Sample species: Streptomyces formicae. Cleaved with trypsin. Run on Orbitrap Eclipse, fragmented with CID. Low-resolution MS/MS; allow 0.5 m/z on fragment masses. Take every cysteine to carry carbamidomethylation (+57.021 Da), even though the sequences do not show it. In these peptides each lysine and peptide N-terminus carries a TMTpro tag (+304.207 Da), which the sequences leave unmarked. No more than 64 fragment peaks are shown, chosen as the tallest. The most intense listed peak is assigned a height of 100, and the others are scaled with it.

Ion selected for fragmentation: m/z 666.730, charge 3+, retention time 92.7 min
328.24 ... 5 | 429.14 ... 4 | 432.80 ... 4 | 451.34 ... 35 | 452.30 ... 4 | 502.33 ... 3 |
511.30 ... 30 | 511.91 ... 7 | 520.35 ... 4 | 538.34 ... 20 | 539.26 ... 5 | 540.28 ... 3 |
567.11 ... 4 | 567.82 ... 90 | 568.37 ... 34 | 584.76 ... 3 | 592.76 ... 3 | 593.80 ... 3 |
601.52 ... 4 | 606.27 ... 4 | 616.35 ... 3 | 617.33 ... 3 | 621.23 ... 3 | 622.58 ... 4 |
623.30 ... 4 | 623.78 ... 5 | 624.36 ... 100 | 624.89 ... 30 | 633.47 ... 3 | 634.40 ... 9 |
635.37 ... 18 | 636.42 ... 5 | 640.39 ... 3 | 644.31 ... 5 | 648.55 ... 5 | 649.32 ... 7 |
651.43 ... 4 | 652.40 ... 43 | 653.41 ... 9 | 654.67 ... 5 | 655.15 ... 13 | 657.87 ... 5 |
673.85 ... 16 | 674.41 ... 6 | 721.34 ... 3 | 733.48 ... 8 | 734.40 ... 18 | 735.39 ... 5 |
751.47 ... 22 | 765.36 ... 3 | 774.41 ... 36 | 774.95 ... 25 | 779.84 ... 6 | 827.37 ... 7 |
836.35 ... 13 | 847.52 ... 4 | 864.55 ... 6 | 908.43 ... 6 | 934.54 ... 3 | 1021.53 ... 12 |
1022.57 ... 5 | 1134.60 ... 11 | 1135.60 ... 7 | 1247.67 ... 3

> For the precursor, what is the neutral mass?
Evaluating 3 × (m/z − 1.00728) gives 1997.168 Da.

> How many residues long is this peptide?
A total of 12 residues.

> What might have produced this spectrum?
LDDPYILIVNSK - 0.99

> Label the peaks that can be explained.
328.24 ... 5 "?" | 429.14 ... 4 "?" | 432.80 ... 4 "y5²⁺" | 451.34 ... 35 "y1" | 452.30 ... 4 "y1 isotope" | 502.33 ... 3 "?" |
511.30 ... 30 "b6²⁺" | 511.91 ... 7 "?" | 520.35 ... 4 "y2-H2O" | 538.34 ... 20 "y2" | 539.26 ... 5 "y2 isotope" | 540.28 ... 3 "?" |
567.11 ... 4 "?" | 567.82 ... 90 "b7²⁺" | 568.37 ... 34 "?" | 584.76 ... 3 "?" | 592.76 ... 3 "?" | 593.80 ... 3 "?" |
601.52 ... 4 "?" | 606.27 ... 4 "?" | 616.35 ... 3 "?" | 617.33 ... 3 "?" | 621.23 ... 3 "?" | 622.58 ... 4 "?" |
623.30 ... 4 "?" | 623.78 ... 5 "?" | 624.36 ... 100 "b8²⁺" | 624.89 ... 30 "?" | 633.47 ... 3 "?" | 634.40 ... 9 "y3-H2O" |
635.37 ... 18 "y3-NH3" | 636.42 ... 5 "y3-NH3 isotope" | 640.39 ... 3 "?" | 644.31 ... 5 "?" | 648.55 ... 5 "?" | 649.32 ... 7 "?" |
651.43 ... 4 "?" | 652.40 ... 43 "y3" | 653.41 ... 9 "y3 isotope" | 654.67 ... 5 "?" | 655.15 ... 13 "?" | 657.87 ... 5 "?" |
673.85 ... 16 "b9²⁺" | 674.41 ... 6 "?" | 721.34 ... 3 "?" | 733.48 ... 8 "y10²⁺ or y4-H2O" | 734.40 ... 18 "y4-NH3" | 735.39 ... 5 "y4-NH3 isotope" |
751.47 ... 22 "y4" | 765.36 ... 3 "?" | 774.41 ... 36 "b11²⁺" | 774.95 ... 25 "?" | 779.84 ... 6 "?" | 827.37 ... 7 "?" |
836.35 ... 13 "?" | 847.52 ... 4 "y5-NH3" | 864.55 ... 6 "y5" | 908.43 ... 6 "b5" | 934.54 ... 3 "?" | 1021.53 ... 12 "b6" |
1022.57 ... 5 "b6 isotope" | 1134.60 ... 11 "b7" | 1135.60 ... 7 "b7 isotope" | 1247.67 ... 3 "b8"

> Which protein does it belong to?
Chaperonin GroEL (groEL, A0A291QB28), residues 213 to 224.

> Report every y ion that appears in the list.
y1, y2, y3, y4 and y5.

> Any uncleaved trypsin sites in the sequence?
Zero missed sites.

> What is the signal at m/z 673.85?
The ion observed at m/z 673.85 is b9²⁺. It represents the first 9 residues (LDDPYILIV), charge 2+.